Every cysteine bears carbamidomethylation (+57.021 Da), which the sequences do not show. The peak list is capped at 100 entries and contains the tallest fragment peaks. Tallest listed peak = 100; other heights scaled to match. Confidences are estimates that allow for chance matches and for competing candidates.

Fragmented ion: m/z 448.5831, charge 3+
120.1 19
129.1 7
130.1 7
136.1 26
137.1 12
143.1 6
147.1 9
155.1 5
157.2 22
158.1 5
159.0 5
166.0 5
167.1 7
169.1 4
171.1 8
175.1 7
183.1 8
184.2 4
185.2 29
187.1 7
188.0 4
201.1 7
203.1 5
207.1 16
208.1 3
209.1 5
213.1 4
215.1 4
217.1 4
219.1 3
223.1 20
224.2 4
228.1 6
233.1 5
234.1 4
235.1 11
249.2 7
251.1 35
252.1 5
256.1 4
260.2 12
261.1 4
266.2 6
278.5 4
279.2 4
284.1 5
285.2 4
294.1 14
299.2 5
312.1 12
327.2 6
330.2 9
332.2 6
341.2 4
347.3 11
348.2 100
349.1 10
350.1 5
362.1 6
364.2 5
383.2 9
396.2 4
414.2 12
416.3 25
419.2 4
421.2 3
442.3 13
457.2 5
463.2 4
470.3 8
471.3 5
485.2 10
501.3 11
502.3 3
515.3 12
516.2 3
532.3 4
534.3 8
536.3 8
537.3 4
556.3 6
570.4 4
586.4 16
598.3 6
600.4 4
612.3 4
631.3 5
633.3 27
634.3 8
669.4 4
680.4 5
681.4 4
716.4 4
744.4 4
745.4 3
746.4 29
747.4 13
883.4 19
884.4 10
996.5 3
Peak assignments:
| m/z | ion |
|---|---|
| 136.1 | imm Y |
| 157.2 | a2+ |
| 185.2 | y1+ or b2+ |
| 330.2 | b3-H2O+ or y2-H2O+ |
| 347.3 | b6-H2O++ |
| 348.2 | y2+ or b3+ |
| 442.3 | y7++ |
| 463.2 | y3+ |
| 534.3 | y4+ |
| 598.3 | b5+ |
| 633.3 | y5+ |
| 634.3 | y5+ isotope |
| 746.4 | y6+ |
| 747.4 | y6+ isotope |
| 883.4 | y7+ |
| 884.4 | y7+ isotope |
Best hit: IAYIHLVADYR[Label:13C(6)15N(4)] (confidence 99%)
Mods: a heavy SILAC label on R11 | Elemental formula: C57[13C]6H96N12[15N]4O16 | Calculated monoisotopic mass: 1342.7273 Da | Precursor mass error: +0.1 ppm | Intensity explained: 36% | Cleavages seen: 5 of 10 | Organism: Homo sapiens | Neutral mass: 1342.727 Da

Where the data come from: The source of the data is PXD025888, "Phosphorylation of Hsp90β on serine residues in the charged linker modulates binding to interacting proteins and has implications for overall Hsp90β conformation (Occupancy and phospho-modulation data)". The sample under study is from Homo sapiens. Acquisition instrument: Orbitrap Fusion. Fragment m/z values are accurate only to about 0.5.